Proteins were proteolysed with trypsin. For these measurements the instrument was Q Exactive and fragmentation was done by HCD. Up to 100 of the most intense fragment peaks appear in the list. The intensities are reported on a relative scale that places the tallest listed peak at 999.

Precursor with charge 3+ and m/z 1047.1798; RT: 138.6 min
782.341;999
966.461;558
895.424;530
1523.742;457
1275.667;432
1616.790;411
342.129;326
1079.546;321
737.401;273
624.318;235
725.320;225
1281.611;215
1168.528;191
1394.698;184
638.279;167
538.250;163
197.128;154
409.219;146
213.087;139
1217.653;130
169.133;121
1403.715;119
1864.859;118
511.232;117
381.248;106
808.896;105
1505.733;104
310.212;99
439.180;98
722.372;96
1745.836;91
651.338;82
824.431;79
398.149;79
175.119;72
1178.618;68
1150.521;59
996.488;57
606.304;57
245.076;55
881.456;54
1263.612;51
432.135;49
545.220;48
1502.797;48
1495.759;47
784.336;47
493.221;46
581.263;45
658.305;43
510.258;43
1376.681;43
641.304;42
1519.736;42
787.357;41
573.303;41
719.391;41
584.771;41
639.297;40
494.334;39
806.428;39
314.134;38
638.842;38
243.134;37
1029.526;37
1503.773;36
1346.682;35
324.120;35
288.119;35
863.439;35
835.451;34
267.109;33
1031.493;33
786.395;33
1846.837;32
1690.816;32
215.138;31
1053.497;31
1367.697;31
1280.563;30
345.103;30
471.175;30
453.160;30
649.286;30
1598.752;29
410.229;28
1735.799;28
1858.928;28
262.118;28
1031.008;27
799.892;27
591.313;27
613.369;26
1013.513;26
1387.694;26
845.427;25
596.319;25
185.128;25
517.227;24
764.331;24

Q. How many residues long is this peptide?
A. Residues: 30.

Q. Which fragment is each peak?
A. int(PV-CO) 169.133 | y1 175.119 | int(LA) 185.128 | int(PV) 197.128 | int(PD) 213.087 | int(IE-CO) 215.138 | int(IE) 243.134 | int(DE) 245.076 | b2 267.109 | int(PVL) 310.212 | int(EPD-H2O) 324.120 | int(EPD) 342.129 | int(GN[Deamidated]GD) 345.103 | int(PVLA) 381.248 | b3 398.149 | y3 409.219 | int(PDEP) 439.180 | int(EPDE) 471.175 | b4-H2O 493.221 | int(PVLAI) 494.334 | b4 511.232 | int(PDEPV) 538.250 | y5 581.263 | b11²⁺ 584.771 | a5 596.319 | b5-H2O 606.304 | b5 624.318 | b12²⁺ 641.304 | int(PDEPVL) 651.338 | b6-H2O 719.391 | y7 725.320 | b6 737.401 | y8-H2O 764.331 | y8 782.341 | y16-H2O²⁺ 799.892 | b7-H2O 806.428 | y16²⁺ 808.896 | b7 824.431 | b8-H2O 863.439 | b8 881.456 | y9 895.424 | y10 966.461 | b9 996.488 | b10 1053.497 | y11 1079.546 | b11-H2O 1150.521 | b11 1168.528 | y12 1178.618 | b12-H2O 1263.612 | y13 1275.667 | b12 1281.611 | b13-H2O 1376.681 | y14-NH3 1387.694 | b13 1394.698 | y29²⁺ 1505.733 | y15 1519.736 | b14 1523.742 | y16 1616.790 | b16 1735.799 | y17 1745.836 | b17-H2O 1846.837 | y18 1858.928 | b17 1864.859

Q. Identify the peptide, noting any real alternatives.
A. EHMLLISGN[Deamidated]GDIIEPDEPVLAIGSGGDYAR
Match probability: 0.99
Alternative assignments: none found